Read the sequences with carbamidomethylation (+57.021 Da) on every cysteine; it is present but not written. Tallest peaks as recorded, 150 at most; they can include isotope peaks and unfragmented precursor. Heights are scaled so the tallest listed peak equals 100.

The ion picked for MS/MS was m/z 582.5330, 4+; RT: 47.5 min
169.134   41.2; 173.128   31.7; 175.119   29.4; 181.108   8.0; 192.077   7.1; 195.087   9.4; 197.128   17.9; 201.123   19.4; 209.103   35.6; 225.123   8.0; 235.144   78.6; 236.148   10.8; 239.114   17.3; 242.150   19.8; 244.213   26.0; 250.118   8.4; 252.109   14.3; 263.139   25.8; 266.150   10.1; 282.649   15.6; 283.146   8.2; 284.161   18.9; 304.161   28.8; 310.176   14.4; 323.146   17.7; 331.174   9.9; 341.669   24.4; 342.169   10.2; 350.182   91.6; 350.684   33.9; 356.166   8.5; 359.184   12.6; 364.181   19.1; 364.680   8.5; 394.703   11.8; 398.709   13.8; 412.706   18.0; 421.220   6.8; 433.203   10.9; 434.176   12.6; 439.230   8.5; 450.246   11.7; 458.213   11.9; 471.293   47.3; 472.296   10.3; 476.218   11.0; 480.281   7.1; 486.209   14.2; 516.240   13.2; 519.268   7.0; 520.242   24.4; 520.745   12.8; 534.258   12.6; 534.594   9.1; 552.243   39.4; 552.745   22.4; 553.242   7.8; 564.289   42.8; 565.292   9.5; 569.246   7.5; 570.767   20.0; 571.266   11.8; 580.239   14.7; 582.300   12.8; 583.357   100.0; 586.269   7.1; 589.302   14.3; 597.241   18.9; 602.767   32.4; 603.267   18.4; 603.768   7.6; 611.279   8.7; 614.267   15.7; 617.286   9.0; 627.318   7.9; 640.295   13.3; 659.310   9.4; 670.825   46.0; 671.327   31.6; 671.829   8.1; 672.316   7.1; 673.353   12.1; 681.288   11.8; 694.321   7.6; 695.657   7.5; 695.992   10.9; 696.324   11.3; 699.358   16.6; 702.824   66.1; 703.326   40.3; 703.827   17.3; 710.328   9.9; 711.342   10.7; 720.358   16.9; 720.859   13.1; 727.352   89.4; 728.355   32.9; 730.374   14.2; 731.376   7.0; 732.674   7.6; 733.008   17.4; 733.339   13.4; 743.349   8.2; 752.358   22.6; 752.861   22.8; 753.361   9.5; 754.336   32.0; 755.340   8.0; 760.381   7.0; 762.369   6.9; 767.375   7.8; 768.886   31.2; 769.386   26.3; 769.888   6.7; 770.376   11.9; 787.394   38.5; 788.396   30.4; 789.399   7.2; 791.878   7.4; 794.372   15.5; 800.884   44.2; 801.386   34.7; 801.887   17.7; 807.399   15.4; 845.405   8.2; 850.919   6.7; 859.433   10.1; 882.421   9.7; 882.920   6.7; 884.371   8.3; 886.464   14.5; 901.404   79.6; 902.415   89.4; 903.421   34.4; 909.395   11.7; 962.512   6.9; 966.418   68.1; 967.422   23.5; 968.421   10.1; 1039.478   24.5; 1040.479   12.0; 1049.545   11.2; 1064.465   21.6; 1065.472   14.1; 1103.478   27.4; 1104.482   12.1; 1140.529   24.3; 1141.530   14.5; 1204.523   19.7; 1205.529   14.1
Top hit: LQAHNYPVSITHGDLTM[+15.9949]EER
Match confidence: 99%
Modified residues: oxidation on M17
Molecular formula: C99H155N29O34S
Calculated monoisotopic mass: 2326.1012 Da
Error: +0.7 ppm
Intensity explained: 56%
Cleavages seen: 18 of 19
From protein: RNA helicase (EHI_093900, C4LYI1)
Peaks accounted for: 175.119 -> y_1; 225.123 -> b_2-NH3; 242.150 -> b_2; 266.150 -> int. PVS-H2O; 282.649 -> b_5^2; 284.161 -> int. PVS; 304.161 -> y_2; 323.146 -> int. AHN; 364.181 -> b_6^2; 364.680 -> b_6^2 M+1; 412.706 -> b_7^2; 433.203 -> y_3; 439.230 -> int. SITH; 450.246 -> b_4; 486.209 -> int. AHNY; 516.240 -> y_4-CH4SO; 520.242 -> y_9-CH4SO^2; 520.745 -> y_9-CH4SO^2 M+1; 534.258 -> y_14^3; 534.594 -> y_14^3 M+1; 552.243 -> y_9^2; 552.745 -> y_9^2 M+1; 553.242 -> y_9^2 M+2; 564.289 -> b_5; 565.292 -> b_5 M+1; 570.767 -> y_10-CH4SO^2; 571.266 -> y_10-CH4SO^2 M+1; 580.239 -> y_4; 602.767 -> y_10^2; 603.267 -> y_10^2 M+1; 603.768 -> y_10^2 M+2; 617.286 -> y_5-CH4SO; 659.310 -> y_11^2; 670.825 -> y_12-CH4SO^2; 671.327 -> y_12-CH4SO^2 M+1; 671.829 -> y_12-CH4SO^2 M+2; 672.316 -> y_17^3; 681.288 -> y_5; 695.992 -> y_18^3; 696.324 -> y_18^3 M+1; 699.358 -> a_6; 702.824 -> y_12^2; 703.326 -> y_12^2 M+1; 703.827 -> y_12^2 M+2; 710.328 -> b_6-NH3; 720.358 -> y_13-CH4SO^2; 720.859 -> y_13-CH4SO^2 M+1; 727.352 -> b_6; 728.355 -> b_6 M+1; 730.374 -> y_6-CH4SO; 731.376 -> y_6-CH4SO M+1; 743.349 -> y_13-H2O^2; 752.358 -> y_13^2; 752.861 -> y_13^2 M+1; 753.361 -> y_13^2 M+2; 767.375 -> b_14^2; 768.886 -> y_14-CH4SO^2; 769.386 -> y_14-CH4SO^2 M+1; 769.888 -> y_14-CH4SO^2 M+2; 791.878 -> y_14-H2O^2; 794.372 -> y_6; 800.884 -> y_14^2; 801.386 -> y_14^2 M+1; 801.887 -> y_14^2 M+2; 845.405 -> y_7-CH4SO; 882.421 -> y_15^2; 882.920 -> y_15^2 M+1; 902.415 -> y_8-CH4SO; 903.421 -> y_8-CH4SO M+1; 909.395 -> y_7; 966.418 -> y_8; 967.422 -> y_8 M+1; 968.421 -> y_8 M+2; 1039.478 -> y_9-CH4SO; 1040.479 -> y_9-CH4SO M+1; 1103.478 -> y_9; 1104.482 -> y_9 M+1; 1140.529 -> y_10-CH4SO; 1141.530 -> y_10-CH4SO M+1; 1204.523 -> y_10; 1205.529 -> y_10 M+1

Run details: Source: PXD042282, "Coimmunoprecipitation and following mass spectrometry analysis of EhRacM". Taxon: Entamoeba histolytica HM-1:IMSS. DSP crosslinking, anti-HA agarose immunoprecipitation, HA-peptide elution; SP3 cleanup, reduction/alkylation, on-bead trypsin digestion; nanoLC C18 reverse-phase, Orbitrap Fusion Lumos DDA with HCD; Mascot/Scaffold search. The sample: strain: HM-1:IMSS; material: trophozoites; genotype: HA-EhRacM overexpression; treatment: DSP crosslinking; medium: BIS medium; extract: anti-HA co-immunoprecipitation eluate. Proteins were digested with trypsin. MS/MS acquired on Orbitrap Fusion Lumos.